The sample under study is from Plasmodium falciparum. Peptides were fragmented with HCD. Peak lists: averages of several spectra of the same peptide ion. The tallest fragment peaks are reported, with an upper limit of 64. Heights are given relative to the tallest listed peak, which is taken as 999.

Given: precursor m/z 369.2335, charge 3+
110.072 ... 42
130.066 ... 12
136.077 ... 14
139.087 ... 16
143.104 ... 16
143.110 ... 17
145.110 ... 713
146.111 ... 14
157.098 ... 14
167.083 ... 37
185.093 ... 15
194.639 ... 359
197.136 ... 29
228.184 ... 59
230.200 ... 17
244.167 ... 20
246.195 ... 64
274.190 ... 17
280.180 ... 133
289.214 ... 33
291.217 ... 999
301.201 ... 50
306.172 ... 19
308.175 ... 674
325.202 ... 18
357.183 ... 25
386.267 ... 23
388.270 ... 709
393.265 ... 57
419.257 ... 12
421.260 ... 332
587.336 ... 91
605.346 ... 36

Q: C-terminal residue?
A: Lysine, written K.

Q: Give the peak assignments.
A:
291.217	y(1) +K[+144.1021]
146.111	y(1)^2+
388.270	y(2) +P
194.639	y(2)^2+
308.175	b(1) +[+144.1021]-Y
421.260	b(2) +I
605.346	b(4) +PS
274.190	y(1)-NH3
587.336	b(4)-H2O
280.180	a(1)
393.265	a(2)
157.098	internal-PS-CO
167.083	internal-PS-H2O
185.093	internal-PS
136.077	Imm-Y
145.110	tag ion

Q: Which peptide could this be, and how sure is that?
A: [+144.1021]-YIPSLPK[+144.1021]
Match confidence: firm, 99%

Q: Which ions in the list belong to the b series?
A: b1, b2 and b4.

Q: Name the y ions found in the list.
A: y1 and y2.

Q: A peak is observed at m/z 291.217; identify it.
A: What appears at m/z 291.217 is y(1), namely the last residue (K), charge 1+.